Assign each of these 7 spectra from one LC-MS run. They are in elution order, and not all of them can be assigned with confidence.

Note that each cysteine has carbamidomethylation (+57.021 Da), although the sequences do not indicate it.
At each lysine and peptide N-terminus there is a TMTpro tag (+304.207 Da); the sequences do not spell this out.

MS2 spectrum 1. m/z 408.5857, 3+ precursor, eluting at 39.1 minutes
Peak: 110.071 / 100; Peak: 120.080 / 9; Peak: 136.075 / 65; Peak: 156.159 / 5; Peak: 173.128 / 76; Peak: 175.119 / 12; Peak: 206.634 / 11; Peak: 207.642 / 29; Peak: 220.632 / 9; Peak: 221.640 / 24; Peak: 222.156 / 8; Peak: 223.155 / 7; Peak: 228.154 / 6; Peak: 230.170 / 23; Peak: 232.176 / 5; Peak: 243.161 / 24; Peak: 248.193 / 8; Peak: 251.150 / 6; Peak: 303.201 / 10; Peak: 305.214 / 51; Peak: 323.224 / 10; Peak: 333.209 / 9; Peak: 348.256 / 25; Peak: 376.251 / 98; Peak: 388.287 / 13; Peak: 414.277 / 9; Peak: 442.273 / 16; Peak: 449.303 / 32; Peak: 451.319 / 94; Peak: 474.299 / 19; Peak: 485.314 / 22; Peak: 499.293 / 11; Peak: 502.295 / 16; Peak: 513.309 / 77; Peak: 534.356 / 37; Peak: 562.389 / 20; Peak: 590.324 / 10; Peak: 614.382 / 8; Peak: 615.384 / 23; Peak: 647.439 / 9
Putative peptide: LHVGAQVVP (25%)
Peak annotations: 110.071: imm H | 305.214: cleaved tag | 442.273: y4 | 513.309: y5

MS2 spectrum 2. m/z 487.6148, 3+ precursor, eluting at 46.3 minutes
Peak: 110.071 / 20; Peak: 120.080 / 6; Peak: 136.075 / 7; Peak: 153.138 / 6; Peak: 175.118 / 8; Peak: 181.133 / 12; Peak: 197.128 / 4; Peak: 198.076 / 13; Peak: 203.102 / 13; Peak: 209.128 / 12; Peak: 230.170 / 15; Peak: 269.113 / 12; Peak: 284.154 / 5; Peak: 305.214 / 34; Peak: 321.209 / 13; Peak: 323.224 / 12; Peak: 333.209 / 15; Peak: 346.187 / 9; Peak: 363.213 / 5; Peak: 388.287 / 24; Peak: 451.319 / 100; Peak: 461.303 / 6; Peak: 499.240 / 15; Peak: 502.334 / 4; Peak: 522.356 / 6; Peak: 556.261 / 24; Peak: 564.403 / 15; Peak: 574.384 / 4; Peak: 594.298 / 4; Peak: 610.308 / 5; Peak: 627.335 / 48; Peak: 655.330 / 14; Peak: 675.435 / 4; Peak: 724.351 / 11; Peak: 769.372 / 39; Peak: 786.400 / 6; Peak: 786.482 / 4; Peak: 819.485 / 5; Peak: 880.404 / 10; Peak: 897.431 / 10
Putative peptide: unassigned

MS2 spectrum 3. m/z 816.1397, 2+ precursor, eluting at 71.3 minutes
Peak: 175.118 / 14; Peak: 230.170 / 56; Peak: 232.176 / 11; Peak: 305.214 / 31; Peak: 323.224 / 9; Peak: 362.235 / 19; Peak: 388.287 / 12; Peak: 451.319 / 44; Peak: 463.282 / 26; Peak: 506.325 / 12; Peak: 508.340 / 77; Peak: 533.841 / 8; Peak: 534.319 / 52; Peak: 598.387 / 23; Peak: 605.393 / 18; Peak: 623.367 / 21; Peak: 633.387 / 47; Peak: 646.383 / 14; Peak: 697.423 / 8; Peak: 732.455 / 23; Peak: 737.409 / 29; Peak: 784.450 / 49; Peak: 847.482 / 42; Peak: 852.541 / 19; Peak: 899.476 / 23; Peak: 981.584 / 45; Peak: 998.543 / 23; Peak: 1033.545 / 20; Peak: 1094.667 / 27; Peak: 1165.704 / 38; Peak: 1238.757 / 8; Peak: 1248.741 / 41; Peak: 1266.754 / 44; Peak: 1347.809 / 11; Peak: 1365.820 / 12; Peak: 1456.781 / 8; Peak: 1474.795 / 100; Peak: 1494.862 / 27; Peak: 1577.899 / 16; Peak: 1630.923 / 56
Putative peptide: none found

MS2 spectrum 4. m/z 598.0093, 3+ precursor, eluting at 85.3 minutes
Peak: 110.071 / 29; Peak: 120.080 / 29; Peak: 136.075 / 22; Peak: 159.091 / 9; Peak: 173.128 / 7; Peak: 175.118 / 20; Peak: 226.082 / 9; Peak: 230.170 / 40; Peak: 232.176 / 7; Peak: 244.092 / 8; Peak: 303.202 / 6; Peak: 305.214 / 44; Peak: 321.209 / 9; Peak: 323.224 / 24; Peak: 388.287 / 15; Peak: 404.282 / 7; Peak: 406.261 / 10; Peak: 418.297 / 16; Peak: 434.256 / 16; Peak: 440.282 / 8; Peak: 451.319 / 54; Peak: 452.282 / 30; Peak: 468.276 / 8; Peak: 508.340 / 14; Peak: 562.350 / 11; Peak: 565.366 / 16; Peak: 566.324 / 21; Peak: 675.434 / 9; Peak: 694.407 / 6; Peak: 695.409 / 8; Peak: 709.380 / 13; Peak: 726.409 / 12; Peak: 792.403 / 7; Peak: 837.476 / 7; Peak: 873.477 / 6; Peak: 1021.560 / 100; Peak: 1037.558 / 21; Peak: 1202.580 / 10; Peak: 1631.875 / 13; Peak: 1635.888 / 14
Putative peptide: unknown

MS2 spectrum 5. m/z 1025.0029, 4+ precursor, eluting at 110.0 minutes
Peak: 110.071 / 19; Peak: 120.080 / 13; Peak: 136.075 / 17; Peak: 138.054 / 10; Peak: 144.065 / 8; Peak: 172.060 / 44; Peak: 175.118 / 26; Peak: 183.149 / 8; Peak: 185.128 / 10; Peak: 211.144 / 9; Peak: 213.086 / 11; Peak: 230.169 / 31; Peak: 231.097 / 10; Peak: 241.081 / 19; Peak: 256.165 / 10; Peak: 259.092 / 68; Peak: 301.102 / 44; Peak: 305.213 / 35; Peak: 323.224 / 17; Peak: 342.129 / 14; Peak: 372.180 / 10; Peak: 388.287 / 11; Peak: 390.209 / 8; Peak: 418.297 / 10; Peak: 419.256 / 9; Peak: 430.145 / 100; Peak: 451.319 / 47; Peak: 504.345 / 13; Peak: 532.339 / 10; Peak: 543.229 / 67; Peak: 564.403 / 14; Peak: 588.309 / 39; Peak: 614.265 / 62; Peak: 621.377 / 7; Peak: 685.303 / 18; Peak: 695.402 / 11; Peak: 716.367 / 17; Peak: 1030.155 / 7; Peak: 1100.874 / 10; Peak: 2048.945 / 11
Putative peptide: no peptide assigned

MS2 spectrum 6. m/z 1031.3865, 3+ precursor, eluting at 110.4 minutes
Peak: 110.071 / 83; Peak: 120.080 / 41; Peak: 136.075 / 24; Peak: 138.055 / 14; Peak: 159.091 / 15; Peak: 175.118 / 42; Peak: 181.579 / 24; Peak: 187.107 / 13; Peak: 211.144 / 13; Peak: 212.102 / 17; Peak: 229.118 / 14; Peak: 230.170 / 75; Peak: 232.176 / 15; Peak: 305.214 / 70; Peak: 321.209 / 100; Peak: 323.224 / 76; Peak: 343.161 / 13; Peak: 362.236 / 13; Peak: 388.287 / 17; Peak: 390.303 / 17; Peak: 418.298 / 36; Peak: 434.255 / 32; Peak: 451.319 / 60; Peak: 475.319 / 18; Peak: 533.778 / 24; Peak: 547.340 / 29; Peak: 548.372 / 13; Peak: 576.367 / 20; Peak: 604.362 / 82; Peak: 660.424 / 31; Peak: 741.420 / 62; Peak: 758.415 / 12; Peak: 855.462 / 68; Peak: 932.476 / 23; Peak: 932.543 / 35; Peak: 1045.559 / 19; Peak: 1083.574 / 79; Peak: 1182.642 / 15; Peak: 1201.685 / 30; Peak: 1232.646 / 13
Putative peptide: none found

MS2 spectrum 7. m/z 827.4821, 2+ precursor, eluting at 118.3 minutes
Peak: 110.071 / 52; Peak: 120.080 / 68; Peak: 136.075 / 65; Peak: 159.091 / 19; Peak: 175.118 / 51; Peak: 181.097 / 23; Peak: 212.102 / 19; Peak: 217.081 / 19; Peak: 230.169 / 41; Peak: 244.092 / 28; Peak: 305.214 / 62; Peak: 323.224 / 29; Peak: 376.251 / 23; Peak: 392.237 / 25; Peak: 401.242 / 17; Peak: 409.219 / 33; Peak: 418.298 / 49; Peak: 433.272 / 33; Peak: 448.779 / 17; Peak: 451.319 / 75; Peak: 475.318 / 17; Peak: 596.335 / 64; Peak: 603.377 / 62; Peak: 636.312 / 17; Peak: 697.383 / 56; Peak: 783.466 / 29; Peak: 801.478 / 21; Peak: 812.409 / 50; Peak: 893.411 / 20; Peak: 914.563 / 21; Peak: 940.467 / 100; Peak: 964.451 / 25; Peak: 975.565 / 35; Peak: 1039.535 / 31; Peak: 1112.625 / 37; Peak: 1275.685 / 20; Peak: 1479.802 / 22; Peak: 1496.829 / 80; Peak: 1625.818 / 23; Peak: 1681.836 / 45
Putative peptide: unknown
Several fragments fit a peptide of similar m/z: IGQPTLLLYVDAGAETMTQR/3 at m/z 827.78, with 175.118: y1 | 475.318: b2 | 603.377: b3 | 636.312: y5 | 801.478: b5 | 893.411: y8 | 914.563: b6 | 964.451: y9

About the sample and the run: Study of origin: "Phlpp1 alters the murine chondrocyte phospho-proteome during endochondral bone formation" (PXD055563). Species: Mus musculus. Recorded for this sample: material: chondrocytes; extract: total protein (unenriched); fraction: 12. Cleaved with trypsin. Analysis was carried out on Orbitrap Fusion Lumos.